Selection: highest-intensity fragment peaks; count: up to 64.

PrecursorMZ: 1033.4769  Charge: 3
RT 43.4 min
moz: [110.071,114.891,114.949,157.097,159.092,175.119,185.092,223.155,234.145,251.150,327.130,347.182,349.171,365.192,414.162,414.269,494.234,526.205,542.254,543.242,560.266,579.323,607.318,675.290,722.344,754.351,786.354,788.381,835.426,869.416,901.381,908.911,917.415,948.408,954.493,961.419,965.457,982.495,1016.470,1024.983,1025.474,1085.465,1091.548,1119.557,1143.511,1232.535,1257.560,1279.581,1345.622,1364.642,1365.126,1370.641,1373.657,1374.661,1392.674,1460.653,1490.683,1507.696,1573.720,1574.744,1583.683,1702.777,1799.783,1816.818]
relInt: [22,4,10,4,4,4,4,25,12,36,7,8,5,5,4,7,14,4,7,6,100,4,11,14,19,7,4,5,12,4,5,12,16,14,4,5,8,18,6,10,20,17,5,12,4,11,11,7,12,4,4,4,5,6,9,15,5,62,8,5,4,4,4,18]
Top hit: SPWGC[Carbamidomethyl]VGHGALYHSQSPEAFFAHC[Carbamidomethyl]PGIK at M+1
Probability correct: 30%
Observed mass: 3097.409 Da (M+1 peak)
Peak assignments: 110.07 (Imm-H), 157.10 (a2+), 159.09 (Imm-W), 185.09 (b2+), 414.27 (y4+), 722.34 (y13-NH3++), 786.35 (y14-NH3++), 1373.66 (y12+), 1374.66 (y12+ isotope)

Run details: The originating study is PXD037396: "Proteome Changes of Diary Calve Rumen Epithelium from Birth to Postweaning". This one is from Bos taurus. Recorded for this sample: strain: Holstein; material: rumen epithelium. The proteins underwent trypsin digestion. Spectra were recorded on Q Exactive HF using HCD fragmentation.